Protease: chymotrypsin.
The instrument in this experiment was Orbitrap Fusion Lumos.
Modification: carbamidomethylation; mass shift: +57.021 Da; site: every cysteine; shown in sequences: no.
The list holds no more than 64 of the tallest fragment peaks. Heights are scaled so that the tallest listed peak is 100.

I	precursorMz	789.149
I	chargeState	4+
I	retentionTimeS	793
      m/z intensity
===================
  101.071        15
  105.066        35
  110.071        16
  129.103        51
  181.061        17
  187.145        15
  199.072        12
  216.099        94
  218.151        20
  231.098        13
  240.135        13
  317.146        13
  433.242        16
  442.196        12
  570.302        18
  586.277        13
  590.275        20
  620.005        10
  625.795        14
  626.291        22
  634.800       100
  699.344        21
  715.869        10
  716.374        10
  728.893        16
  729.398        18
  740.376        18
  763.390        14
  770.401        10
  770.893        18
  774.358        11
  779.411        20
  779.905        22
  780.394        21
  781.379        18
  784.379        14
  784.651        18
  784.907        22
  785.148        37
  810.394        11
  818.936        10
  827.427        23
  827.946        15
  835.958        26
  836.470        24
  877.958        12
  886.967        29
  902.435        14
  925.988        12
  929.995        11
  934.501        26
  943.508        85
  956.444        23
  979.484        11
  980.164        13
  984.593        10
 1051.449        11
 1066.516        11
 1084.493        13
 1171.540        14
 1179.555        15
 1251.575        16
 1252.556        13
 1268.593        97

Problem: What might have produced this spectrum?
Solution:
#1 SQTEEKAQGKSQKQITIPSQEQEHSQKA (99%)

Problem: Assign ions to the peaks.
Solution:
- 218.151: y2
- 433.242: y4
- 570.302: y5
- 699.344: y6
- 956.444: y8
- 1084.493: y9
- 1171.540: y10
- 586.277: y10++
- 1268.593: y11
- 634.800: y11++
- 980.164: y26+++
- 216.099: b2
- 317.146: b3
- 774.358: b7
- 902.435: b8
- 715.869: b13++
- 779.905: b14++
- 886.967: b16++
- 943.508: b17++
- 979.484: b26+++
- 810.394: y7-NH3
- 1066.516: y9-H2O
- 1251.575: y11-NH3
- 625.795: y11-H2O++
- 626.291: y11-NH3++
- 199.072: b2-NH3
- 770.893: b14-H2O++
- 877.958: b16-H2O++
- 934.501: b17-H2O++
- 784.651: prec-H2O++++
- 784.907: prec-NH3++++
- 231.098: int(TE)
- 442.196: int(PSQE)
- 101.071: imm Q
- 110.071: imm H
- 716.374: b13++ isotope
- 780.394: b14++ isotope
- 785.148: prec-NH3++++ isotope

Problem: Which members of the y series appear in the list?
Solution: y2, y4, y5, y6, y8, y9, y10, y11 and y26.